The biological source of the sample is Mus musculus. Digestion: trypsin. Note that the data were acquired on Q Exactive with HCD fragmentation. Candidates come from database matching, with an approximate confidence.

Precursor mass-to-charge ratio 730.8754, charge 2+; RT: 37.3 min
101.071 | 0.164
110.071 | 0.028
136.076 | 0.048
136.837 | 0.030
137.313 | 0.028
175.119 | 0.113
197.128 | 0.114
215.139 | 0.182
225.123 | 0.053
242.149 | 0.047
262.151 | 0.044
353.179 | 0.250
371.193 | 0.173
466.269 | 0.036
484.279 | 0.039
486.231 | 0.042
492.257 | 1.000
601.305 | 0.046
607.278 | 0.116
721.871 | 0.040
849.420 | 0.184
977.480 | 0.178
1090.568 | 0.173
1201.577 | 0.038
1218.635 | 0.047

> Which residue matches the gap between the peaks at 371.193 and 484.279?
The observed gap, 113.086, agrees with the residue mass of leucine or isoleucine (L/I), 113.084.

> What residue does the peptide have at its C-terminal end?
Arginine, symbol R.

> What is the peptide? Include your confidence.
  EIQLQK[+114.0429]DPGYR (high)

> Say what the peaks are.
175.119 y1, 492.257 y4, 607.278 y5, 849.420 y6, 977.480 y7, 1090.568 y8, 1218.635 y9, 371.193 b3, 484.279 b4, 1201.577 y9-NH3, 601.305 y9-NH3^2, 225.123 b2-H2O, 353.179 b3-H2O, 466.269 b4-H2O, 215.139 a2, 721.871 parent-H2O^2, 242.149 IQ internal, 486.231 QK[+114.0429]D internal, 101.071 immonium Q, 136.076 immonium Y

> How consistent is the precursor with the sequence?
A theoretical m/z of 730.8782 puts the error at -3.9 ppm.

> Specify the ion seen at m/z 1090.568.
The peak at m/z 1090.568 is assigned to y8, which represents the last 8 residues (LQKDPGYR), charge 1+.

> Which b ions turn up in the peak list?
b3 and b4.

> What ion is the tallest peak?
The signal at m/z 492.257 is annotated y4: the last 4 residues (PGYR), charge 1+.